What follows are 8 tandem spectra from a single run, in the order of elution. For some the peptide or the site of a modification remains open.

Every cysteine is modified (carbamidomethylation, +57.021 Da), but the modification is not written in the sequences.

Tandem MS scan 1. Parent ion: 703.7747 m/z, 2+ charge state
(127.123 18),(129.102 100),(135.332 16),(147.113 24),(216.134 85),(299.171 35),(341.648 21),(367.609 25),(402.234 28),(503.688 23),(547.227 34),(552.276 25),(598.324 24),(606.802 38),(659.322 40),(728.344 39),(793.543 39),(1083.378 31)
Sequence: SKT[+79.9663]PSS[+79.9663]PCPASK
Confidence: probable, 85%
Alternatives: SKT[+79.9663]PS[+79.9663]SPCPASK [unlikely, 10%]
Elemental formula: C51H89N15O25P2S
Theoretical neutral mass: 1405.5350 Da
Share of listed intensity explained: 59%
Annotation, assuming the first: 129.102 = y1-H2O | 216.134 = b2 | 659.322 = y6 | 728.344 = y7-H3PO4 | 299.171 = b3-H3PO4 | 547.227 = y10-H3PO4 2+ | 402.234 = y4 | 147.113 = y1

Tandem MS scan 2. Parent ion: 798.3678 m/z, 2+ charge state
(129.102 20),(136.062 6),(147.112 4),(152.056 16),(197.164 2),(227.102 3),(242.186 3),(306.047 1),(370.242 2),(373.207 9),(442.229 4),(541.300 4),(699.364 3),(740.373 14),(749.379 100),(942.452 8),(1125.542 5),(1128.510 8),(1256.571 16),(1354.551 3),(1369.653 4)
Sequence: KLGAGEGGEASVS[+79.9663]PEK
Confidence: confident, 98%
Alternatives: none found
Elemental formula: C63H107N18O28P
Theoretical neutral mass: 1594.7240 Da
Share of listed intensity explained: 83%
Annotation: 749.379 = precursor-H3PO4 2+ | 129.102 = y1-H2O | 1256.571 = y14-H3PO4 | 373.207 = y3 | 1128.510 = y12-H3PO4 | 942.452 = y10-H3PO4 | 1125.542 = b13-H3PO4 | 1369.653 = y15-H3PO4 | 442.229 = y4-H3PO4 | 147.112 = y1 | 541.300 = y5-H3PO4 | 699.364 = y7-H3PO4 | 227.102 = int. PE | 1354.551 = y14 | 242.186 = b2 | 370.242 = b4

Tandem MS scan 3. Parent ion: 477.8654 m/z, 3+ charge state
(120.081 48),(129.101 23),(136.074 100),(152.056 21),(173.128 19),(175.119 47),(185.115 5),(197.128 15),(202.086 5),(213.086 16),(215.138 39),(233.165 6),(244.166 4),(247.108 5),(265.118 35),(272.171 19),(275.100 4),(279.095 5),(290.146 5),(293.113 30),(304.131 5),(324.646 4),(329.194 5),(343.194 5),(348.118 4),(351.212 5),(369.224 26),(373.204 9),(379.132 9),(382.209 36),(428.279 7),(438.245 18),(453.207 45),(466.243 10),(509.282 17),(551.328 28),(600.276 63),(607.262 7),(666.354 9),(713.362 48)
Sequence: YEYDPDIS[+79.9663]PPR
Confidence: probable, 95%
Alternatives: none found
Elemental formula: C61H87N14O24P
Theoretical neutral mass: 1430.5755 Da
Share of listed intensity explained: 47%
Annotation: 136.074 = imm. Y | 175.119 = y1 | 382.209 = y7-H3PO4 2+ | 265.118 = a2 | 293.113 = b2 | 551.328 = y5-H3PO4 | 369.224 = y3 | 272.171 = y2 | 438.245 = y4-H3PO4 | 213.086 = int. DP | 666.354 = y6-H3PO4 | 185.115 = y3 2+ | 279.095 = int. YD | 351.212 = y3-H2O | 275.100 = b2-H2O

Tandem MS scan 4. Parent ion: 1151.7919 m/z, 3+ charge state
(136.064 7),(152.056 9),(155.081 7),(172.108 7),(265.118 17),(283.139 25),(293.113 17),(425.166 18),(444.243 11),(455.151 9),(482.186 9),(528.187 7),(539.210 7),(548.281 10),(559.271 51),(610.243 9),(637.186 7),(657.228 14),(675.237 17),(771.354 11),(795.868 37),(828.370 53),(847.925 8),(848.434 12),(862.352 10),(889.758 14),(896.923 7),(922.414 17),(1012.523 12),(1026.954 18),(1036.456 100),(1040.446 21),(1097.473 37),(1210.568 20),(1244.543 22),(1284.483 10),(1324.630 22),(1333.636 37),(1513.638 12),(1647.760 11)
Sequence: GGGGDMAEPS[+79.9663]EAGDAPPDDGPPGELGPDGPDGPEEK
Confidence: probable, 90%
Alternatives: none found
Elemental formula: C138H206N37O63PS
Theoretical neutral mass: 3452.3511 Da
Share of listed intensity explained: 58%
Annotation: 1036.456 = y21 2+ | 828.370 = y8 | 559.271 = y5 | 795.868 = y16 2+ | 1097.473 = y11 | 1040.446 = y10 | 1210.568 = y12 | 425.166 = int. PPDD | 675.237 = b8 | 657.228 = b8-H2O | 1647.760 = y17 | 771.354 = y7 | 1284.483 = b15-H3PO4 | 482.186 = int. PPDDG | 637.186 = int. PS[+79.9663]EAGD | 539.210 = int. PDGPDG | 155.081 = int. GP | 528.187 = b7-H2O

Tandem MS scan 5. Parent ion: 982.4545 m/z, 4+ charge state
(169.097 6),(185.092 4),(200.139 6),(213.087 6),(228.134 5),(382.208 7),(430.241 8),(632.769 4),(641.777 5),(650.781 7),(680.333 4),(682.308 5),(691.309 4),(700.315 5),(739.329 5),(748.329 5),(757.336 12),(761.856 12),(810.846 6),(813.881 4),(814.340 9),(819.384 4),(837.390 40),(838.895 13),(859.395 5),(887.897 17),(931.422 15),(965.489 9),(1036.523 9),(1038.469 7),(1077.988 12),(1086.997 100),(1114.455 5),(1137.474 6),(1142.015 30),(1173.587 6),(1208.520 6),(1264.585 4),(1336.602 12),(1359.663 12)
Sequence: SPS[+79.9663]PTVHASSTPAVNIQPDVSGGWDWHAKPGGFGMGSK
Confidence: unlikely, 35%
Alternatives: SPSPTVHASST[+79.9663]PAVNIQPDVSGGWDWHAKPGGFGMGSK [unlikely, 20%]; SPSPTVHAS[+79.9663]STPAVNIQPDVSGGWDWHAKPGGFGMGSK [unlikely, 15%]; SPSPTVHASS[+79.9663]TPAVNIQPDVSGGWDWHAKPGGFGMGSK [unlikely, 10%]; another sequence or form [unlikely, 20%]
Annotation, assuming the first: 1086.997 = y21 2+ | 837.390 = y9 | 1142.015 = y22-H2O 2+ | 931.422 = y18 2+ | 757.336 = b15 2+ | 1077.988 = y21-H2O 2+ | 1359.663 = y13 | 1036.523 = y11 | 965.489 = y10 | 382.208 = int. PAVN | 650.781 = b13 2+ | 1038.469 = y20 2+ | 169.097 = int. PA | 200.139 = int. AK | 1173.587 = y12 | 213.087 = int. PD | 1114.455 = b11-H2O | 641.777 = b13-H2O 2+ | 859.395 = y16 2+ | 700.315 = b14 2+ | 228.134 = int. NI | 748.329 = b15-H2O 2+ | 680.333 = y13 2+ | 819.384 = y9-H2O | 691.309 = b14-H2O 2+ | 1264.585 = y24 2+ | 185.092 = b2 | 813.881 = b16 2+

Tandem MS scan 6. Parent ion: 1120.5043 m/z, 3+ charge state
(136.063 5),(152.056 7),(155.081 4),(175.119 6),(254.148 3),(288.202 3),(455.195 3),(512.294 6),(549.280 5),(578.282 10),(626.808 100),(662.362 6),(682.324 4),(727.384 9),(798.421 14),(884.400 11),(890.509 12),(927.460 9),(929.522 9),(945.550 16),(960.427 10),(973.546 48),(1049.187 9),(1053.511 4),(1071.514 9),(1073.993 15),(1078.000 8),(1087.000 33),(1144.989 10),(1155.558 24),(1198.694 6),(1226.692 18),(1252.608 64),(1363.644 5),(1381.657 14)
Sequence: T[+79.9663]PPRDLPTIPGVTS[+79.9663]PSSDEPPMEASQSHLR
Confidence: likely, 80%
Alternatives: T[+79.9663]PPRDLPTIPGVT[+79.9663]SPSSDEPPMEASQSHLR [unlikely, 5%]; another sequence or form [unlikely, 15%]
Annotation, assuming the first: 626.808 = y11 2+ | 1252.608 = y11 | 973.546 = b9-H3PO4 | 1155.558 = y10 | 1226.692 = b12-H3PO4 | 798.421 = y7 | 1381.657 = y12 | 884.400 = y16 2+ | 578.282 = y10 2+ | 1144.989 = y21 2+ | 727.384 = y6 | 927.460 = y8 | 1071.514 = b9 | 512.294 = y4 | 175.119 = y1 | 662.362 = b6-H3PO4 | 549.280 = b5-H3PO4 | 1363.644 = y12-H2O | 682.324 = y12-H2O 2+ | 1053.511 = b9-H2O | 155.081 = int. PG | 254.148 = int. PGV | 288.202 = y2 | 455.195 = int. EPPM

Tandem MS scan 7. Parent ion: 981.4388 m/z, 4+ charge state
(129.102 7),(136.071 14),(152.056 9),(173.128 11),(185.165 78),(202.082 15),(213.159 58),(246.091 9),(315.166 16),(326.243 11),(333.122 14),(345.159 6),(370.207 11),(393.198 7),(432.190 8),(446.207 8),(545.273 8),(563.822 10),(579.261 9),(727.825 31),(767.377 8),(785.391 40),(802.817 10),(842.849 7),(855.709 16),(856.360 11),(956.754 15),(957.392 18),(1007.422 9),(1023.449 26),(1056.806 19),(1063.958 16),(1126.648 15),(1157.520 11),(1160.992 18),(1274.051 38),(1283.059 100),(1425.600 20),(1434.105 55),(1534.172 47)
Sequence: VILSNMVSISSEPFGHLVDDDDIS[+79.9663]DQEDHRSEEK
Confidence: probable, 90%
Alternatives: none found
Elemental formula: C161H253N44O66PS
Theoretical neutral mass: 3921.7252 Da
Share of listed intensity explained: 58%
Annotation: 1283.059 = y22-H3PO4 2+ | 185.165 = a2 | 213.159 = b2 | 785.391 = y6 | 727.825 = y12-H3PO4 2+ | 1160.992 = y20-H3PO4 2+ | 1063.958 = y18-H3PO4 2+ | 315.166 = int. LSN | 202.082 = int. SN | 333.122 = int. SNM | 1157.520 = y9 | 326.243 = b3 | 579.261 = y9 2+ | 246.091 = int. NM | 1007.422 = y17-H3PO4 2+ | 767.377 = y6-H2O | 432.190 = int. SNMV | 446.207 = int. LSNM | 129.102 = y1-H2O | 842.849 = y14-H3PO4 2+ | 393.198 = y6 2+ | 345.159 = int. NMV

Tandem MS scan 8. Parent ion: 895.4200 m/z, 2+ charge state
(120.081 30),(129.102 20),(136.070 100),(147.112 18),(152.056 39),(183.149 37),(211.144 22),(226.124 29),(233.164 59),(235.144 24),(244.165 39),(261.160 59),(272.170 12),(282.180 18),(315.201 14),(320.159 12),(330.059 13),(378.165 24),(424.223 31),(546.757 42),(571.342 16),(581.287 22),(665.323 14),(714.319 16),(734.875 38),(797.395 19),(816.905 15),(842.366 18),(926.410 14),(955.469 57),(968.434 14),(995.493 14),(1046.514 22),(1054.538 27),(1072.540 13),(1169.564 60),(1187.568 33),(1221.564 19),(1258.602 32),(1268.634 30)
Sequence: FIYVDVIS[+79.9663]EEEAAPK
Confidence: confident, 99%
Alternatives: none found
Elemental formula: C79H121N16O29P
Theoretical neutral mass: 1788.8223 Da
Share of listed intensity explained: 41%
Annotation: 1169.564 = y11-H3PO4 | 261.160 = b2 | 233.164 = a2 | 955.469 = y9-H3PO4 | 244.165 = y2 | 424.223 = b3 | 1268.634 = y12-H3PO4 | 120.081 = imm. F | 1054.538 = y10-H3PO4 | 378.165 = int. YVD | 129.102 = y1-H2O | 147.112 = y1 | 315.201 = y3

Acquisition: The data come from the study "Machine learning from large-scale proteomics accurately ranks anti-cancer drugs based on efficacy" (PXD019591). Organism(s): Homo sapiens. Sample details: material: cancer cell line. The proteins underwent trypsin digestion. Acquired on Q Exactive Plus.